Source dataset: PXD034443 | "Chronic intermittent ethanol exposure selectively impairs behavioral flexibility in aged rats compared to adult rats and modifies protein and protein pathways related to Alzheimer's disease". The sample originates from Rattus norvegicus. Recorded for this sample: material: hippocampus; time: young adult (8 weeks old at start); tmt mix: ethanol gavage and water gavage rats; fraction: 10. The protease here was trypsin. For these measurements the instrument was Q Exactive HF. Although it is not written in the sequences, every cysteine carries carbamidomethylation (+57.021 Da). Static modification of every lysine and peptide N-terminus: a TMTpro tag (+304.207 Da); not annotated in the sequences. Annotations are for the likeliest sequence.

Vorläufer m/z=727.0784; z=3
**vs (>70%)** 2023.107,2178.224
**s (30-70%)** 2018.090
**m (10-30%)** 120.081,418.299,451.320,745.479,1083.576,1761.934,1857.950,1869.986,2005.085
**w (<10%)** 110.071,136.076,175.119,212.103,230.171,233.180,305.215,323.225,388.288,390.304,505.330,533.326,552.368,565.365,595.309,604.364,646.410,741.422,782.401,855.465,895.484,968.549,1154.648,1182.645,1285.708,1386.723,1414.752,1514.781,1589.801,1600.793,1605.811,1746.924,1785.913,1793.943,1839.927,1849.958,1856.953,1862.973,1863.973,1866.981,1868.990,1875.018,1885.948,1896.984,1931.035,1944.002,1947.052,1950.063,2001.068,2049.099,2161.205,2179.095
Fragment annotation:
| m/z | ion |
|---|---|
| 451.320 | y1 +K |
| 552.368 | y2 +T |
| 1285.708 | y8 |
| 1414.752 | y9 +E |
| 1761.934 | y12 +SFL |
| 418.299 | b1 +I |
| 505.330 | b2 +S |
| 1386.723 | b9 |
| 1514.781 | b10 +Q |
| 390.304 | a1 |
| 120.081 | F immonium |
| 305.215 | tag ion |
Proposed sequence: ISFLENNLEQLTK and a sodium ion in place of a proton (+21.982 Da), position not fixed by the fragments (low)
Measured neutral mass: 2178.213 Da